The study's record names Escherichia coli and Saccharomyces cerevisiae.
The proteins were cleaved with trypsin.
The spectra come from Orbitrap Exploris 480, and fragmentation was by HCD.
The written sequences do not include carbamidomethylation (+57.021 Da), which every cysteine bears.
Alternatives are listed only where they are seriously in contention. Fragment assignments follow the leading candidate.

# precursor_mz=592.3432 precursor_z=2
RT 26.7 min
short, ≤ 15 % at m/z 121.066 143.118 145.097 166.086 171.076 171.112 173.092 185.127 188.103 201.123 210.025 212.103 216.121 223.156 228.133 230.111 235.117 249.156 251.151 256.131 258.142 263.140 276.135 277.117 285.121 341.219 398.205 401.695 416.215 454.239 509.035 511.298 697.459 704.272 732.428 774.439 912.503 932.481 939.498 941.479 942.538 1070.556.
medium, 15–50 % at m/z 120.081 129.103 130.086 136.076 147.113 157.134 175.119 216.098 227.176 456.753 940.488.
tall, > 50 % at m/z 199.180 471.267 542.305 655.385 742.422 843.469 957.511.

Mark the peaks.
957.511 [y9]; 199.180 [a2]; 542.305 [y5]; 742.422 [y7]; 471.267 [y4]; 843.469 [y8]; 655.385 [y6]; 227.176 [b2]; 216.098 [NT internal]; 175.119 [y1]; 157.134 [IA-CO internal]; 940.488 [y9-NH3]; 228.133 [IN internal]; 263.140 [y5-NH3²⁺]; 341.219 [b3]; 454.239 [y4-NH3]; 188.103 [NT-CO internal]; 201.123 [SI internal]; 416.215 [INTS internal]; 939.498 [y9-H2O]; 185.127 [IA internal]

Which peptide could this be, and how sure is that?
LINTSIAPAQR
Probability correct: 0.99